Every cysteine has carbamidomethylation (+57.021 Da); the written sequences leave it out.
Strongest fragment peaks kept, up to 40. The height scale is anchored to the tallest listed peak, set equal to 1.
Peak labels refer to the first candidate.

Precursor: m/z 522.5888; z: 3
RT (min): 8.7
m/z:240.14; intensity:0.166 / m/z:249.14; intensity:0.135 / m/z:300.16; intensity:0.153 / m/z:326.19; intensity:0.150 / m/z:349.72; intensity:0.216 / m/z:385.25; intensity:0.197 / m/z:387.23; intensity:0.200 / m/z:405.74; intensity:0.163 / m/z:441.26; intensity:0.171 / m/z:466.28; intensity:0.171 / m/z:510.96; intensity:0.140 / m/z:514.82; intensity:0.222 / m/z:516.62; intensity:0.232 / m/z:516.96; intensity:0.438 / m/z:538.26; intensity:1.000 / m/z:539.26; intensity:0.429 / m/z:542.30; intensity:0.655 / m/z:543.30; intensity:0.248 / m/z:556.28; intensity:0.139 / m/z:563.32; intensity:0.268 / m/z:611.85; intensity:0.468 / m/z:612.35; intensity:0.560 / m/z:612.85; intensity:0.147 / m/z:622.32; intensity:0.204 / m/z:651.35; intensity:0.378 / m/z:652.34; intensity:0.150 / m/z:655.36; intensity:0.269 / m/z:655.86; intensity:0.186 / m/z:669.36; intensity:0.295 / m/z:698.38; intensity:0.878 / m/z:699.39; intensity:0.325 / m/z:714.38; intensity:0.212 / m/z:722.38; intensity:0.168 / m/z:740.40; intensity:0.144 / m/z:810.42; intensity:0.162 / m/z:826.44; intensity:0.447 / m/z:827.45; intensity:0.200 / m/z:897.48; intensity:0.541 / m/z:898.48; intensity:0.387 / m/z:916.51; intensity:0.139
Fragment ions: 542.30 -> y4, 698.38 -> y6, 349.72 -> y6²⁺, 826.44 -> y7, 897.48 -> y8, 300.16 -> y8³⁺, 563.32 -> y10²⁺, 611.85 -> y11²⁺, 655.36 -> y12²⁺, 441.26 -> b4, 556.28 -> b5, 669.36 -> b6, 740.40 -> b7, 387.23 -> y3-H2O, 240.14 -> b2-NH3, 326.19 -> b3-H2O, 538.26 -> b5-H2O, 651.35 -> b6-H2O, 722.38 -> b7-H2O, 516.96 -> p-H2O³⁺, 539.26 -> b5-H2O 13C, 543.30 -> y4 13C, 699.39 -> y6 13C, 827.45 -> y7 13C, 898.48 -> y8 13C
Peptide call: QQSPDIAQGVHEEK
Certainty: 0.99
Alternatives: none found
PTMs: none | Calculated mass: 1564.7481 Da | Error: -2.3 ppm | Matched intensity: 74% | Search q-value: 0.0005 | Species: Saccharomyces cerevisiae | Specificity: one end was not made by the enzyme

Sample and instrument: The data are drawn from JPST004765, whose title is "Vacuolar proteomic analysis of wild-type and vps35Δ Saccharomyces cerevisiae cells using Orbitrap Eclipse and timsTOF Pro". The specimen is from Saccharomyces cerevisiae. Experimental condition: strain: BY4741; material: isolated vacuoles; genotype: vps35 deletion; time: stationary phase. Digestion: trypsin. The fragment scans are low resolution (about ±0.5 m/z).